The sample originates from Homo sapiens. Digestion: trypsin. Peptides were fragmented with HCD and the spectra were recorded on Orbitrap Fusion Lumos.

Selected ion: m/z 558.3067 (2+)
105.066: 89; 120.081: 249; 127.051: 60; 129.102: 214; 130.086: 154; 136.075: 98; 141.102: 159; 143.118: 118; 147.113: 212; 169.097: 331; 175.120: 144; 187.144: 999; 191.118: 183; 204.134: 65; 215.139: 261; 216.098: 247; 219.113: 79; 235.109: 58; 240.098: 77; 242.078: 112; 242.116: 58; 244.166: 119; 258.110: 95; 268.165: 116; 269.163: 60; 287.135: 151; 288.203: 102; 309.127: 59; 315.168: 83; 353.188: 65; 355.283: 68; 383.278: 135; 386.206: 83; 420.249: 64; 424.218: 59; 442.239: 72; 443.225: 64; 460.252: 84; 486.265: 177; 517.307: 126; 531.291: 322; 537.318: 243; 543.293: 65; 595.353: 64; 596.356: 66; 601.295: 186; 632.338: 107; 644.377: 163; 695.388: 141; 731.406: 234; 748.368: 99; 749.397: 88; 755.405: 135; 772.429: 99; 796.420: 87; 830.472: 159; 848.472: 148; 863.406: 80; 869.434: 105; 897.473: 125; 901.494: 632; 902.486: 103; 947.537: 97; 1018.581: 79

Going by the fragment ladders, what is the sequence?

The precursor's neutral mass is 1114.599 Da, given m/z 558.3067 and charge 2+.

Series: y; read from: C-terminus; start: water plus a proton (19.018):
y1 147.113: +128.095 = K
y2 204.134: +57.021 = G
y4 460.252: +256.118 = maybe Q + Q
y5 531.291: +71.039 = A
y6 644.377: +113.086 = L/I
y7 772.429: +128.052 = Q
MH+ exceeds the last y ion by 343.18, corresponding to a stretch of undetermined residues

Sequence with mass gaps: {343.18}QLA{256.118}GK. Each L may be isoleucine.

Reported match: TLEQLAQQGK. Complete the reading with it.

TLE weighs 343.174, for the gap of 343.18.
QQ weighs 256.117, for the gap of 256.118.
Calculated mass 1114.598 Da; observed 1114.599 Da.

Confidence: secure, 99%
Assigned peaks:
m/z 129.10: y1-H2O
m/z 130.09: y1-NH3
m/z 147.11: y1
m/z 187.14: a2
m/z 204.13: y2
m/z 215.14: b2
m/z 315.17: y3-NH3
m/z 442.24: y8-H2O++
m/z 443.23: y4-NH3
m/z 460.25: y4
m/z 531.29: y5
m/z 644.38: y6
m/z 755.41: y7-NH3
m/z 772.43: y7